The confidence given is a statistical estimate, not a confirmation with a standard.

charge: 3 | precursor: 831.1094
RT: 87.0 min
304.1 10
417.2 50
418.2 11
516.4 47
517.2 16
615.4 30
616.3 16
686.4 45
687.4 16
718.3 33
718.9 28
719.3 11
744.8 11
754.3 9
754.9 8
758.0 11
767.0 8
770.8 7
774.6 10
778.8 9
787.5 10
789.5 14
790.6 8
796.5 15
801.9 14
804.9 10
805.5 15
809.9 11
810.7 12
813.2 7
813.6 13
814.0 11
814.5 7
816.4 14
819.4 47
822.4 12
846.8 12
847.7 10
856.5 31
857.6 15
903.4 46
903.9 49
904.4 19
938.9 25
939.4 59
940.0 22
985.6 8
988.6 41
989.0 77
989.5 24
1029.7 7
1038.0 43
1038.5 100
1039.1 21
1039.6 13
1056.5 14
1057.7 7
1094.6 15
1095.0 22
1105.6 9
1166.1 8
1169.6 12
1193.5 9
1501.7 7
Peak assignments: 304.1: y2 +ER, 417.2: y3 +L, 516.4: y4 +V, 615.4: y5 +V, 686.4: y6 +A, 856.5: y8 +GI, 985.6: y9 +E, 1056.5: y10 +A, 1105.6: b8, 718.3: b11++ +SNE, 754.3: b12++ +A, 846.8: b14++ +EG, 903.9: b15++ +I, 939.4: b16++ +A, 989.0: b17++ +V, 1038.5: b18++ +V, 1095.0: b19++ +L, 744.8: y14++ or b12-H2O++, 418.2: y3 iso1, 517.2: y4 iso1, 616.3: y5 iso1, 687.4: y6 iso1, 857.6: y8 iso1, 1057.7: y10 iso1
Ranked matches:
1) [+304.2071]-AIADEVTTSNEAEGIAVVLER: 99%
PTMs: a TMTpro tag on the N-terminus; Molecular formula: C100[13C]7H180N26[15N]2O39; Monoisotopic mass: 2490.3138 Da; Protein: HMP-PP hydrolase (Pyridoxal phosphatase) Cof (KY5_3987, A0A291QC26); Protein positions: 251-271; Measured neutral mass: 2490.306 Da

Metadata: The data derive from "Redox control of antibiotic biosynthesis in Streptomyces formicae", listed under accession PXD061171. The analysed material came from Streptomyces formicae. Recorded for this sample: material: whole-cell biomass; medium: SFM agar; time: 5 days growth. Protease for the digest: trypsin. Run on Orbitrap Eclipse, fragmented with CID. Fragment masses are of low resolution, good to about 0.5 m/z.